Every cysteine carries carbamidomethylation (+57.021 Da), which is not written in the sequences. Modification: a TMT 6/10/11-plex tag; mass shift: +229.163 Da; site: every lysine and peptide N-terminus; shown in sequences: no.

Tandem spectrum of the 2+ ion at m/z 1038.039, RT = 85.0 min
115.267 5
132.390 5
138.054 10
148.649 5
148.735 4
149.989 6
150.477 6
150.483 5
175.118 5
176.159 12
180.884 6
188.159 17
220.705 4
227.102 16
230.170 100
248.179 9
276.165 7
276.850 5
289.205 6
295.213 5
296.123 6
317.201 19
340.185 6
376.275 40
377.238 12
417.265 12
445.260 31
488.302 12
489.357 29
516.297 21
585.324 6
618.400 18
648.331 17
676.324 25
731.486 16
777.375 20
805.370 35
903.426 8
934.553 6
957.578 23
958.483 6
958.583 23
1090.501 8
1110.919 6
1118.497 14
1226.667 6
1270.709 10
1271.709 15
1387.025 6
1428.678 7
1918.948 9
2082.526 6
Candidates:
- SQACEPSEPEIEIK | 0.99
Modifications: only the fixed ones
Formula: C83[13C]8H149N19[15N]2O31S
Calculated monoisotopic mass: 2074.0658 Da
Share of listed intensity explained: 72%
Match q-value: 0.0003
Matched peaks:
230.170	tag ion
376.275	y1
805.370	b5
445.260	b2
489.357	y2
676.324	b4
958.583	y6 isotope
957.578	y6
516.297	b3
777.375	a5
317.201	b1
618.400	y3
648.331	a4
731.486	y4
227.102	int(EP)
1271.709	y9 isotope
1118.497	b8
417.265	a2
488.302	a3
1270.709	y9
1090.501	a8
289.205	a1
340.185	int(PEI)

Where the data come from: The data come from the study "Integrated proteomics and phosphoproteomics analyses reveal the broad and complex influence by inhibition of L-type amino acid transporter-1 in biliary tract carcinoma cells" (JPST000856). Sample organism: Homo sapiens. Conditions of this sample: strain: KKU-213; material: biliary tract cancer cells; extract: whole proteome. Proteins were proteolysed with trypsin. Spectrometer: Q Exactive.